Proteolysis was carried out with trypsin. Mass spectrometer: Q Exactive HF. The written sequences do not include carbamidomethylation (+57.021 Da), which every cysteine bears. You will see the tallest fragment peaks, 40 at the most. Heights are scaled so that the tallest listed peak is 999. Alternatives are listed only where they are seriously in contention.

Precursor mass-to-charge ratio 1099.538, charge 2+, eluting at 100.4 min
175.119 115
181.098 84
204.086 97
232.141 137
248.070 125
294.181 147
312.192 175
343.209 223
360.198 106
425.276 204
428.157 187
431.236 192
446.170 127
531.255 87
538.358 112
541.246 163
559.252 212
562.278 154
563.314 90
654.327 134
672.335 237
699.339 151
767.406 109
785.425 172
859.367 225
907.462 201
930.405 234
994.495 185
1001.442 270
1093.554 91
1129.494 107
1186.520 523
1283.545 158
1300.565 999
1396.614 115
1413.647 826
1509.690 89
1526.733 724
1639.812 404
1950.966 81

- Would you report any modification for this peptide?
  Nope.

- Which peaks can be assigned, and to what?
  1300.565 (y12); 1413.647 (y13); 1526.733 (y14); 1186.520 (y11); 1639.812 (y15); 1001.442 (y9); 672.335 (b6); 930.405 (y8); 859.367 (y7); 559.252 (b5); 425.276 (PTLL internal); 431.236 (y4); 428.157 (b4-H2O); 312.192 (PTL internal); 785.425 (b7); 541.246 (b5-H2O); 1283.545 (y12-NH3); 562.278 (y5); 699.339 (y6); 294.181 (PTL-H2O internal); 232.141 (y2); 654.327 (b6-H2O); 446.170 (b4); 248.070 (b2); 175.119 (y1); 1396.614 (y13-NH3); 538.358 (PTLLL internal); 767.406 (b7-H2O); 1129.494 (y10); 360.198 (y3); 1509.690 (y14-NH3)

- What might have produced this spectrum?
  CSPTLLLLNGQAACHMAQGR
Match confidence: high